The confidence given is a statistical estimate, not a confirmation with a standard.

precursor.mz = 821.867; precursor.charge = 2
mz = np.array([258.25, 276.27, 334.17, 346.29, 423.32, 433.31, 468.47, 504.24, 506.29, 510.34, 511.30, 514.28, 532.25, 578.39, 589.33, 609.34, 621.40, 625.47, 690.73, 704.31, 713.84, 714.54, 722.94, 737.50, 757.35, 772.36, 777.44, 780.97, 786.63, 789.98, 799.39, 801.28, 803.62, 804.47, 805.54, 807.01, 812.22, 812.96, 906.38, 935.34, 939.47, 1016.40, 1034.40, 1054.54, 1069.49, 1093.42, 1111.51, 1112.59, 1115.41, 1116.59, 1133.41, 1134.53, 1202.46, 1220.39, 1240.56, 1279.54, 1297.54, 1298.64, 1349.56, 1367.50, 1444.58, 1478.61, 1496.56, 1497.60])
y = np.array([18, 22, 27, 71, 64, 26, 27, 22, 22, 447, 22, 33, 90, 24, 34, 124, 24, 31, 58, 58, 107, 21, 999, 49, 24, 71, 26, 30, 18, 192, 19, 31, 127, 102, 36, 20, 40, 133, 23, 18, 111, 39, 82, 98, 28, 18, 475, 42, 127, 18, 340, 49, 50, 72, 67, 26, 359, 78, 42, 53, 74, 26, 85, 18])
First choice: VVM(+15.99)GEGDDSQVSFEK
Probability: 99%
Modifications: oxidation on M3
Chemical formula: C68H107N17O28S
Calculated monoisotopic mass: 1641.7192 Da
Share of listed intensity explained: 83%
Bond coverage: 13 of 14
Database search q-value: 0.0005
Neutral mass: 1641.719 Da
Order not fixed by the main ion series: D8-S9
Ions assigned: 276.27 = y2, 423.32 = y3, 510.34 = y4, 609.34 = y5, 737.50 = y6, 939.47 = y8, 1054.54 = y9, 1111.51 = y10, 1240.56 = y11, 1297.54 = y12, 1444.58 = y13, 722.94 = y13++, 772.36 = y14++, 346.29 = b3, 532.25 = b5, 589.33 = b6, 704.31 = b7, 906.38 = b9, 1034.40 = b10, 1133.41 = b11, 1220.39 = b12, 1367.50 = b13, 1496.56 = b14, 258.25 = y2-H2O, 1093.42 = y10-H2O, 1279.54 = y12-H2O, 713.84 = y13-H2O++, 514.28 = b5-H2O, 801.28 = b8-H2O, 1016.40 = b10-H2O, 1115.41 = b11-H2O, 1202.46 = b12-H2O, 1349.56 = b13-H2O, 1478.61 = b14-H2O, 504.24 = a5, 812.96 = prec-H2O++, 511.30 = y4 isotope, 1112.59 = y10 isotope, 1134.53 = b11 isotope, 1298.64 = y12 isotope, 1497.60 = b14 isotope

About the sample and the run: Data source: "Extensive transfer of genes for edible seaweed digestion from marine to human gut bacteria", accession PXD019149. Material from Bacteroides thetaiotaomicron was analysed. Recorded for this sample: strain: 3731. Digestion: trypsin. Precursors were fragmented using CID; instrument: LTQ Orbitrap Classic. Fragment masses are of low resolution, good to about 0.5 m/z.